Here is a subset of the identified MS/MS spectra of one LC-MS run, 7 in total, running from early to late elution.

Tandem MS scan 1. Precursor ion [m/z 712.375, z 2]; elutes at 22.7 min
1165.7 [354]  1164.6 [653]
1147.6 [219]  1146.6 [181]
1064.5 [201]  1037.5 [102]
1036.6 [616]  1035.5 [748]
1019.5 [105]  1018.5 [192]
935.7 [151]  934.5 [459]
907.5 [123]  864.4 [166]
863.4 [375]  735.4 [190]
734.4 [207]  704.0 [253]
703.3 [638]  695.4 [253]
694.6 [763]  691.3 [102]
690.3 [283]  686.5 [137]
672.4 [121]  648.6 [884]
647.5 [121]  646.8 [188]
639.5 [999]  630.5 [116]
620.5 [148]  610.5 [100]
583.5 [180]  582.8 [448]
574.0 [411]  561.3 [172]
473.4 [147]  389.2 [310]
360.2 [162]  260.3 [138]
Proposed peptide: MKETAENFLGRK
Assignment confidence: 0.99
Modified residues: none | Elemental formula: C61H102N18O19S | Share of listed intensity explained: 70% | Organism: Trypanosoma brucei
Interpreted peaks: b(11)^2 at 639.5; y(9) at 1035.5; y(10) at 1164.6; parent-H2O^2 at 703.3; y(9) isotope at 1036.6; y(8) at 934.5; y(10)^2 at 582.8; y(7) at 863.4; y(10) isotope at 1165.7; b(3) at 389.2; b(6) at 690.3; y(10)-NH3 at 1147.6; y(6) at 734.4; b(9) at 1064.5; y(9)-NH3 at 1018.5; y(11)^2 at 646.8; y(10)-H2O at 1146.6; b(5) at 561.3; y(7) isotope at 864.4; y(3) at 360.2; y(8) isotope at 935.7; y(5) at 620.5; y(4) at 473.4; b(2) at 260.3; b(6)-H2O at 672.4; y(9)-NH3 isotope at 1019.5; b(6) isotope at 691.3

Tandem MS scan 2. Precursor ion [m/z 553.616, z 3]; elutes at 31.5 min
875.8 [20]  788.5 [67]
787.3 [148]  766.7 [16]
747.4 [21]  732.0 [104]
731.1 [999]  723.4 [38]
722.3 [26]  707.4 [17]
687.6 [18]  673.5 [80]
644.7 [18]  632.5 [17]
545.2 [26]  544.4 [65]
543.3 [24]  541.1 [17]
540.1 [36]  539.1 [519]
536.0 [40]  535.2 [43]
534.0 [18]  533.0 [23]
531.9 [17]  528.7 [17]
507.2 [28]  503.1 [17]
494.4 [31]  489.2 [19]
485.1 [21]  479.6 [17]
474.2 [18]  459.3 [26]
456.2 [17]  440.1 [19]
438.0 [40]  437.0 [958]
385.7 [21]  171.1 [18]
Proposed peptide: VVDGWDDPRFPTVR
Assignment confidence: 0.90
Modified residues: none | Elemental formula: C75H111N21O22 | Share of listed intensity explained: 77% | Organism: Trypanosoma brucei
Interpreted peaks: y(12)^2 at 731.1; y(7)^2 at 437.0; b(5)-H2O at 539.1; b(7) at 787.3; y(11)^2 at 673.5; b(7) isotope at 788.5; b(5)-H2O isotope at 540.1; y(8)^2 at 494.4

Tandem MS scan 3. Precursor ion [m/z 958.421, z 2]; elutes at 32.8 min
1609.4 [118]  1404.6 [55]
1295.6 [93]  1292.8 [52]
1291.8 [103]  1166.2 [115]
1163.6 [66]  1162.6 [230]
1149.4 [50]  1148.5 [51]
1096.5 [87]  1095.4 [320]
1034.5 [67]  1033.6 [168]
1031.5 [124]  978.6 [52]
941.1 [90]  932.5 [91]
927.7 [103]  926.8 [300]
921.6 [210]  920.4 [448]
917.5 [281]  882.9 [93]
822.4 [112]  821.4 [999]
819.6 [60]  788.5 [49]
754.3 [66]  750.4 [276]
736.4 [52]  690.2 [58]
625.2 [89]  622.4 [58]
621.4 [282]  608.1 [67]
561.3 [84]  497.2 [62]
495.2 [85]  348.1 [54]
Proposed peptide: C[Carbamidomethyl]M[Oxidation]GM[Oxidation]LEEIVAEGC[Carbamidomethyl]SAVK
Assignment confidence: 0.99
Modified residues: carbamidomethylation on C1, oxidation on M2, oxidation on M4 and carbamidomethylation on C13 | Elemental formula: C76H130N20O29S4 | Share of listed intensity explained: 68%
Interpreted peaks: y(8) at 821.4; y(9) at 920.4; b(9) at 1095.4; y(6) at 621.4; y(7) at 750.4; y(11) at 1162.6; y(10) at 1033.6; y(8) isotope at 822.4; y(12) at 1291.8; b(11) at 1295.6; b(5) at 625.2; b(9) isotope at 1096.5; b(4)-NH3 at 495.2; y(10) isotope at 1034.5; b(5)-NH3 at 608.1; b(6) at 754.3; y(11) isotope at 1163.6; y(6) isotope at 622.4; y(13) at 1404.6; b(3)-NH3 at 348.1; b(6)-H2O at 736.4; y(12) isotope at 1292.8; b(8)-H2O at 978.6; b(10)-H2O at 1148.5

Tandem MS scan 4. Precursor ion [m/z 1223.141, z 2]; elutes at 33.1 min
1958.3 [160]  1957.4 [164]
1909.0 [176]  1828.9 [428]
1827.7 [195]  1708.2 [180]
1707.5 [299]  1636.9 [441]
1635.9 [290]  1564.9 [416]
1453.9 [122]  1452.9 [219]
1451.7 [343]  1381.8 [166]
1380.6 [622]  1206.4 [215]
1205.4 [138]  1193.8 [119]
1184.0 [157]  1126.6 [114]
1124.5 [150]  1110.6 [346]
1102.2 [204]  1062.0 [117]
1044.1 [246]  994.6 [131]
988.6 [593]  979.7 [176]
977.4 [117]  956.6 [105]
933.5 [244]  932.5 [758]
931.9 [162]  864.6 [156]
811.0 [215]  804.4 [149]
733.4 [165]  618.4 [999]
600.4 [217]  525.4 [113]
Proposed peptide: IINEPTAAAIAYGLDKADEGKER
Assignment confidence: 0.90
Modified residues: none | Elemental formula: C106H173N29O37 | Share of listed intensity explained: 55%
Interpreted peaks: y(5) at 618.4; y(8) at 932.5; y(12) at 1380.6; y(19)^2 at 988.6; y(14) at 1564.9; y(13) at 1451.7; y(15) at 1635.9; y(20)-H2O^2 at 1044.1; y(8) isotope at 933.5; y(13) isotope at 1452.9; y(11)-H2O^2 or y(5)-H2O at 600.4; y(6) at 733.4; b(9)-NH3 at 864.6; y(7) at 804.4; b(10) at 994.6; b(10)-NH3 at 977.4

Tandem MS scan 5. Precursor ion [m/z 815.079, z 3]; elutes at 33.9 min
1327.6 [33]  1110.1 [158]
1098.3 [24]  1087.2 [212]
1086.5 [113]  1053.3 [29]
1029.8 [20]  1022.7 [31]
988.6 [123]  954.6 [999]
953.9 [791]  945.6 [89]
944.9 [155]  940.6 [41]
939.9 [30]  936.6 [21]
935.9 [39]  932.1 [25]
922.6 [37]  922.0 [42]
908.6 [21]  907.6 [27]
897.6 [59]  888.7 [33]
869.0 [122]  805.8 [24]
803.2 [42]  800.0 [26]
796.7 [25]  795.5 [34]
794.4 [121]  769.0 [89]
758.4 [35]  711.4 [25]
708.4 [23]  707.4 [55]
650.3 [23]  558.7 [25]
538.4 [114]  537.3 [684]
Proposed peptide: TM[Oxidation]TKDC[Carbamidomethyl]HLLGTFDLSGIPPAPR
Assignment confidence: 0.90
Modified residues: oxidation on M2 and carbamidomethylation on C6 | Elemental formula: C106H171N29O33S2 | Share of listed intensity explained: 54%
Interpreted peaks: b(17)^2 at 953.9; y(5) at 537.3; b(17)-H2O^2 at 944.9; b(15)^2 at 869.0; y(8) at 794.4; y(5) isotope at 538.4; b(20)^2 at 1086.5; b(13)^2 at 769.0; b(16)^2 at 897.6; y(7) at 707.4; y(8) isotope at 795.5; y(13) at 1327.6; y(10) at 1022.7; y(9) at 907.6; b(12)^2 at 711.4; y(20)^2 at 1098.3; y(7) isotope at 708.4

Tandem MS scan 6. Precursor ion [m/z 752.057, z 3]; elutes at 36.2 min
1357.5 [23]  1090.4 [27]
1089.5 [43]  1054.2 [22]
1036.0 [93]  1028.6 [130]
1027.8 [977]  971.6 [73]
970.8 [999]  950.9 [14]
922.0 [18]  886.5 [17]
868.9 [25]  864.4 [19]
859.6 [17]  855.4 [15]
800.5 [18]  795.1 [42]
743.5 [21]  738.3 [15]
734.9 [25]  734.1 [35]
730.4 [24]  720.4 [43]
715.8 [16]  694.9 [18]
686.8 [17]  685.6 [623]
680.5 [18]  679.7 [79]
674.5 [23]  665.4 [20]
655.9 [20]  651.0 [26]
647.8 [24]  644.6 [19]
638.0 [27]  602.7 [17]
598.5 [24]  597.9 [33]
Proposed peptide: SINPDEAVAYGAAVQAHIVSGGK
Assignment confidence: 0.90
Modified residues: none | Elemental formula: C98H156N28O33 | Share of listed intensity explained: 70% | Organism: Trypanosoma brucei
Interpreted peaks: y(20)^2 at 970.8; y(21)^2 at 1027.8; y(21)^3 at 685.6; y(13)^2 at 597.9

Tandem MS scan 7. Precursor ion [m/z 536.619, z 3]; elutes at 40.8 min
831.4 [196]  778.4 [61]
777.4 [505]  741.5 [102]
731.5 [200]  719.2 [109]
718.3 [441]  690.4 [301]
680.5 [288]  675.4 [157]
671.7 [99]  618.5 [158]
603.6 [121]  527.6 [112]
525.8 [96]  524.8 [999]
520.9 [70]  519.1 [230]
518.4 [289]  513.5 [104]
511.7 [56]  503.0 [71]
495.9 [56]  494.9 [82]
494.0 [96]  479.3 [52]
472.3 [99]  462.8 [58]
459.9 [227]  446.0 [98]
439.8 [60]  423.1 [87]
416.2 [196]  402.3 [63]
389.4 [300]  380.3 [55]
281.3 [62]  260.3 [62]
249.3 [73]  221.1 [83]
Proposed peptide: TFNPEEISSMVLLK
Assignment confidence: 0.99
Modified residues: none | Elemental formula: C72H118N16O23S | Share of listed intensity explained: 53% | Organism: Trypanosoma brucei
Interpreted peaks: y(7) at 777.4; b(6) at 718.3; y(6) at 690.4; y(7)^2 at 389.4; y(12)^2 at 680.5; b(8)^2 at 459.9; b(13)^2 at 731.5; b(7)^2 at 416.2; b(7) at 831.4; b(11)^2 at 618.5; b(6) isotope at 719.2; y(4) at 472.3; y(8)^2 at 446.0; a(2) at 221.1; b(2) at 249.3; y(2) at 260.3; y(7) isotope at 778.4; y(7)-H2O^2 at 380.3

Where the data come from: Species: Trypanosoma brucei. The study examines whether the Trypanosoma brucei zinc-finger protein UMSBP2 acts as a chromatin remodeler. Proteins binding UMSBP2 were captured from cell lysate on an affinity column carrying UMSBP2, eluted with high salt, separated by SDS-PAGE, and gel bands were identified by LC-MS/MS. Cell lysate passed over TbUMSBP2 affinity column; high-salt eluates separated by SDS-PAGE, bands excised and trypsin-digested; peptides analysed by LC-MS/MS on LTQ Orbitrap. Recorded for this sample: material: cell lysate; treatment: affinity pull-down with TbUMSBP2 bait; extract: high-salt eluate, SDS-PAGE gel band, tryptic digest. The sample was digested using trypsin. Spectra were acquired by CID fragmentation; the instrument was LTQ Orbitrap. Fragment tolerance: 0.5 m/z.